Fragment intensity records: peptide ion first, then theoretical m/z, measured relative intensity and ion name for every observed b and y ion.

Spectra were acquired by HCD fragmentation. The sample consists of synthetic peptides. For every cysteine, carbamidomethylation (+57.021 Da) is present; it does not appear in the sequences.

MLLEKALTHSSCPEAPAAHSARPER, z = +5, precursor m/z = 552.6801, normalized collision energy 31
• 175.119 — 4 "y1";
• 245.132 — 7 "b2";
• 284.819 — 1 "y7+++";
• 308.498 — 1 "y8+++";
• 358.216 — 2 "b3";
• 364.528 — 41 "y10+++";
• 388.207 — 3 "y11+++";
• 401.214 — 1 "y3";
• 426.725 — 5 "y7++";
• 457.897 — 2 "b12+++";
• 462.244 — 11 "y8++";
• 463.573 — 2 "y13+++";
• 487.258 — 1 "b4";
• 490.248 — 1 "b13+++";
• 497.762 — 19 "y9++";
• 516.916 — 1 "y14+++";
• 519.294 — 1 "b9++";
• 533.262 — 1 "b14+++";
• 546.289 — 100 "y10++";
• 562.810 — 1 "b10++";
• 581.807 — 22 "y11++";
• 606.326 — 1 "b11++";
• 646.329 — 3 "y12++";
• 654.306 — 1 "y18+++";
• 682.336 — 1 "b19+++";
• 686.342 — 23 "b12++";
• 694.855 — 6 "y13++";
• 715.385 — 1 "y6";
• 715.680 — 1 "y20+++";
• 734.868 — 1 "b13++";
• 758.378 — 1 "y21+++";
• 774.870 — 1 "y14++";
• 799.389 — 8 "b14++";
• 801.393 — 1 "y22+++";
• 818.386 — 1 "y15++";
• 834.908 — 3 "b15++";
• 861.902 — 1 "y16++";
• 1037.581 — 1 "b9";
• 1371.676 — 1 "b12"

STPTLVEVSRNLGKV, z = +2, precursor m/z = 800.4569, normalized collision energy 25
• 189.087 — 2 "b2";
• 246.181 — 7 "y2";
• 303.203 — 10 "y3";
• 387.187 — 3 "b4";
• 416.287 — 2 "y4";
• 500.271 — 4 "b5";
• 530.330 — 2 "y5";
• 599.340 — 3 "b6";
• 607.367 — 3 "y11++";
• 686.431 — 2 "y6";
• 706.417 — 100 "y13++";
• 728.383 — 2 "b7";
• 741.917 — 9 "b14++";
• 773.463 — 7 "y7";
• 827.451 — 2 "b8";
• 872.531 — 7 "y8";
• 1001.574 — 16 "y9";
• 1100.642 — 18 "y10";
• 1184.627 — 2 "b11";
• 1213.726 — 5 "y11";
• 1297.711 — 8 "b12";
• 1354.733 — 6 "b13";
• 1411.827 — 3 "y13"

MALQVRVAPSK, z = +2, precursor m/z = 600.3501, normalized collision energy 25
• 147.113 — 24 "y1";
• 203.085 — 25 "b2";
• 234.145 — 8 "y2";
• 316.169 — 12 "b3";
• 331.198 — 75 "y3";
• 402.235 — 13 "y4";
• 435.255 — 7 "b8++";
• 442.769 — 9 "y8++";
• 444.228 — 5 "b4";
• 483.781 — 4 "b9++";
• 499.311 — 47 "y9++";
• 534.830 — 26 "y10++";
• 543.296 — 6 "b5";
• 657.404 — 21 "y6";
• 699.397 — 5 "b6";
• 756.473 — 18 "y7";
• 798.465 — 11 "b7";
• 869.503 — 100 "b8";
• 884.531 — 28 "y8";
• 997.615 — 18 "y9";
• 1053.587 — 23 "b10";
• 1068.652 — 10 "y10"

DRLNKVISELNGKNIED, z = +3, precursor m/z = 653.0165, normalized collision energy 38
• 134.045 — 33 "y1";
• 272.135 — 15 "b2";
• 314.182 — 6 "b5++";
• 363.716 — 54 "b6++";
• 385.219 — 11 "b3";
• 420.259 — 14 "b7++";
• 499.262 — 31 "b4";
• 528.296 — 19 "b9++";
• 627.357 — 100 "b5";
• 641.859 — 4 "b11++";
• 670.370 — 10 "b12++";
• 675.331 — 13 "y6";
• 726.426 — 41 "b6";
• 734.418 — 9 "b13++";
• 789.374 — 10 "y7";
• 791.439 — 16 "b14++";
• 839.510 — 14 "b7";
• 902.458 — 6 "y8";
• 1055.584 — 8 "b9";
• 1118.532 — 6 "y10";
• 1168.668 — 5 "b10";
• 1339.733 — 5 "b12"

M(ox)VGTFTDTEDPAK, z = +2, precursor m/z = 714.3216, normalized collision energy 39
• 147.113 — 20 "y1";
• 218.150 — 18 "y2";
• 247.111 — 24 "b2";
• 304.133 — 10 "b3";
• 315.203 — 100 "y3";
• 405.180 — 2 "b4";
• 430.230 — 15 "y4";
• 552.249 — 1 "b5";
• 559.272 — 4 "y5";
• 660.320 — 10 "y6";
• 775.347 — 6 "y7";
• 876.395 — 9 "y8";
• 1023.463 — 5 "y9";
• 1124.511 — 2 "y10";
• 1181.532 — 7 "y11";
• 1280.600 — 1 "y12"

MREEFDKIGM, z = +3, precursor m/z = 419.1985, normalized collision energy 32
• 150.058 — 42 "y1";
• 207.080 — 18 "y2";
• 273.621 — 3 "b4++";
• 288.149 — 26 "b2";
• 320.164 — 10 "y3";
• 417.191 — 35 "b3";
• 448.259 — 26 "y4";
• 546.234 — 100 "b4";
• 553.769 — 14 "b9++";
• 562.774 — 8 "y9++";
• 563.286 — 51 "y5";
• 693.302 — 9 "b5";
• 710.354 — 6 "y6";
• 808.329 — 26 "b6";
• 936.424 — 6 "b7"

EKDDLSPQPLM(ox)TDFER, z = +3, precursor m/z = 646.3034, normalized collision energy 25
• 175.119 — 5 "y1";
• 226.119 — 30 "y3++";
• 258.145 — 1 "b2";
• 304.162 — 2 "y2";
• 344.661 — 1 "b6++";
• 393.187 — 3 "b7++";
• 407.674 — 3 "y6++";
• 451.230 — 6 "y3";
• 457.217 — 11 "b8++";
• 464.216 — 1 "y7++";
• 488.199 — 1 "b4";
• 505.743 — 6 "b9++";
• 512.742 — 100 "y8++";
• 562.285 — 3 "b10++";
• 566.257 — 6 "y4";
• 601.283 — 6 "b5";
• 625.298 — 32 "y10++";
• 635.803 — 3 "b11++";
• 667.305 — 22 "y5";
• 668.814 — 17 "y11++";
• 688.315 — 27 "b6";
• 743.840 — 1 "b13++";
• 785.368 — 6 "b7";
• 814.340 — 38 "y6";
• 913.426 — 33 "b8";
• 927.424 — 8 "y7";
• 1024.477 — 73 "y8";
• 1123.563 — 1 "b10";
• 1152.535 — 1 "y9"

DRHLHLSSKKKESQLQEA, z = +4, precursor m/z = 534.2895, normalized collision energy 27
• 219.098 — 11 "y2";
• 330.172 — 8 "b5++";
• 347.156 — 2 "y3";
• 386.714 — 5 "b6++";
• 430.230 — 2 "b7++";
• 460.240 — 2 "y4";
• 473.746 — 1 "b8++";
• 487.276 — 2 "b12+++";
• 522.278 — 4 "b4";
• 530.785 — 3 "y9++";
• 538.293 — 3 "y14+++";
• 558.973 — 10 "b14+++";
• 596.667 — 49 "b15+++";
• 639.354 — 100 "b16+++";
• 659.337 — 3 "b5";
• 681.865 — 2 "y12++";
• 682.368 — 45 "b17+++";
• 738.407 — 4 "y13++";
• 894.497 — 2 "b15++"

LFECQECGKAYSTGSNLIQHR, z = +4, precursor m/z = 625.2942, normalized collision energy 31
• 156.593 — 1 "y2++";
• 175.119 — 34 "y1";
• 220.622 — 1 "y3++";
• 261.160 — 51 "b2";
• 277.164 — 9 "y4++";
• 312.178 — 32 "y2";
• 333.706 — 8 "y5++";
• 390.202 — 9 "b3";
• 390.727 — 8 "y6++";
• 434.243 — 10 "y7++";
• 440.236 — 87 "y3";
• 462.754 — 13 "y8++";
• 511.271 — 1 "y14+++";
• 513.278 — 15 "y9++";
• 550.233 — 3 "b4";
• 553.320 — 100 "y4";
• 556.794 — 15 "y10++";
• 564.614 — 4 "y15+++";
• 607.628 — 3 "y16+++";
• 612.263 — 2 "b10++";
• 638.326 — 12 "y11++";
• 666.405 — 30 "y5";
• 673.844 — 10 "y12++";
• 678.292 — 2 "b5";
• 693.794 — 1 "b11++";
• 703.658 — 28 "y18+++";
• 737.310 — 1 "b12++";
• 737.892 — 4 "y13++";
• 746.672 — 16 "y19+++";
• 766.402 — 16 "y14++";
• 780.448 — 25 "y6";
• 795.695 — 10 "y20+++";
• 807.334 — 4 "b6";
• 846.418 — 19 "y15++";
• 867.480 — 15 "y7";
• 910.939 — 18 "y16++";
• 916.883 — 2 "b16++";
• 924.501 — 33 "y8";
• 974.968 — 10 "y17++";
• 1025.549 — 17 "y9";
• 1054.984 — 8 "y18++";
• 1112.581 — 19 "y10";
• 1119.505 — 1 "y19++";
• 1152.481 — 2 "b9";
• 1223.518 — 1 "b10";
• 1275.644 — 7 "y11";
• 1346.681 — 6 "y12";
• 1386.582 — 1 "b11"

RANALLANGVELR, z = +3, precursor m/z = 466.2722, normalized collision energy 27
• 175.119 — 7 "y1";
• 207.116 — 3 "b4++";
• 263.658 — 8 "b5++";
• 288.203 — 12 "y2";
• 320.200 — 10 "b6++";
• 342.188 — 3 "b3";
• 344.193 — 3 "y6++";
• 355.719 — 1 "b7++";
• 413.226 — 51 "b4";
• 417.246 — 29 "y3";
• 436.253 — 2 "y8++";
• 441.251 — 8 "b9++";
• 516.314 — 12 "y4";
• 526.310 — 100 "b5";
• 528.314 — 3 "y10++";
• 573.336 — 38 "y5";
• 639.394 — 68 "b6";
• 687.378 — 56 "y6";
• 710.431 — 23 "b7";
• 758.416 — 38 "y7";
• 824.474 — 2 "b8";
• 871.500 — 12 "y8";
• 881.495 — 6 "b9"

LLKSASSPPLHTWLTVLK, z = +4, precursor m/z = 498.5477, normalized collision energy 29
• 147.113 — 11 "y1";
• 227.175 — 8 "b2";
• 257.173 — 1 "b5++";
• 260.197 — 8 "y2";
• 300.689 — 2 "b6++";
• 344.205 — 2 "b7++";
• 355.270 — 1 "b3";
• 359.265 — 3 "y3";
• 392.732 — 1 "b8++";
• 430.766 — 2 "y7++";
• 435.596 — 28 "y11+++";
• 442.302 — 2 "b4";
• 460.313 — 6 "y4";
• 464.606 — 1 "y12+++";
• 499.295 — 29 "y8++";
• 511.293 — 1 "b14+++";
• 513.340 — 4 "b5";
• 546.307 — 1 "y15+++";
• 555.837 — 3 "y9++";
• 573.397 — 7 "y5";
• 577.998 — 1 "b16+++";
• 589.005 — 17 "y16+++";
• 600.372 — 10 "b6";
• 604.364 — 60 "y10++";
• 616.854 — 1 "b12++";
• 626.700 — 13 "y17+++";
• 652.890 — 100 "y11++";
• 687.404 — 16 "b7";
• 696.406 — 14 "y12++";
• 709.893 — 1 "b13++";
• 739.922 — 3 "y13++";
• 759.476 — 7 "y6";
• 766.435 — 1 "b14++";
• 775.440 — 2 "y14++";
• 818.956 — 12 "y15++";
• 860.524 — 9 "y7";
• 883.004 — 1 "y16++";
• 997.583 — 5 "y8";
• 1110.667 — 2 "y9";
• 1207.720 — 3 "y10";
• 1304.772 — 1 "y11"

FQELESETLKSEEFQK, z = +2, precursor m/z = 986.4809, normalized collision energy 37
• 147.113 — 9 "y1";
• 275.171 — 8 "y2";
• 276.134 — 100 "b2";
• 405.177 — 61 "b3";
• 422.240 — 14 "y3";
• 518.261 — 6 "b4";
• 551.282 — 11 "y4";
• 647.304 — 3 "b5";
• 663.333 — 1 "y11++";
• 680.325 — 7 "y5";
• 727.854 — 1 "y12++";
• 767.357 — 32 "y6";
• 784.396 — 3 "y13++";
• 895.452 — 19 "y7";
• 1008.536 — 8 "y8";
• 1109.584 — 10 "y9";
• 1238.626 — 5 "y10";
• 1292.637 — 1 "b11";
• 1325.658 — 12 "y11";
• 1421.679 — 1 "b12";
• 1454.701 — 8 "y12";
• 1550.722 — 1 "b13";
• 1567.785 — 5 "y13";
• 1696.828 — 3 "y14";
• 1697.791 — 2 "b14"

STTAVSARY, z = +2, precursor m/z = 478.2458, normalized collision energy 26
• 182.081 — 9 "y1";
• 189.087 — 31 "b2";
• 290.135 — 6 "b3";
• 298.164 — 5 "y5++";
• 333.682 — 3 "y6++";
• 338.182 — 3 "y2";
• 361.172 — 17 "b4";
• 384.206 — 16 "y7++";
• 387.709 — 2 "b8++";
• 409.219 — 13 "y3";
• 434.730 — 2 "y8++";
• 460.240 — 76 "b5";
• 496.251 — 94 "y4";
• 547.272 — 1 "b6";
• 595.320 — 100 "y5";
• 666.357 — 75 "y6";
• 767.405 — 90 "y7";
• 774.410 — 3 "b8"